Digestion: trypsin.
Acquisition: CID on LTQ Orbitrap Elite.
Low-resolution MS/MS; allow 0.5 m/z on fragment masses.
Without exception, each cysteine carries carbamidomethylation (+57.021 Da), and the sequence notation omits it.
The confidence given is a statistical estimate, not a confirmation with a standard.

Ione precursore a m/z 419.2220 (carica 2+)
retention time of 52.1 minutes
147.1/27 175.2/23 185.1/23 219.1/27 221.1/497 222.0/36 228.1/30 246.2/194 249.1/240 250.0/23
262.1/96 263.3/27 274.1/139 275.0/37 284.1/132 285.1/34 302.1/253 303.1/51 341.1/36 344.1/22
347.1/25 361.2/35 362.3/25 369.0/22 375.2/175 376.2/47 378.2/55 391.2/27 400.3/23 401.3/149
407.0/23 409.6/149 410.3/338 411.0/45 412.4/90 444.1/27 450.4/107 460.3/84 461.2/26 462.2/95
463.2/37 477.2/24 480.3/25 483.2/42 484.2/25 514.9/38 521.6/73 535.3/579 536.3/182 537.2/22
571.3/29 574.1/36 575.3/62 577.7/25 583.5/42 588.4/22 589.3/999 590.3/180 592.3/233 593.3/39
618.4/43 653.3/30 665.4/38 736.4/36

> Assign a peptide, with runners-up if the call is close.
TFEVDVK
Assignment confidence: very high, 99%

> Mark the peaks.
147.1 (y1), 221.1 (a2), 246.2 (y2), 249.1 (b2), 361.2 (y3), 378.2 (b3), 410.3 (precursor-H2O++), 460.3 (y4), 461.2 (y4 13C), 477.2 (b4), 571.3 (y5-H2O), 589.3 (y5), 590.3 (y5 13C), 592.3 (b5), 593.3 (b5 13C), 736.4 (y6)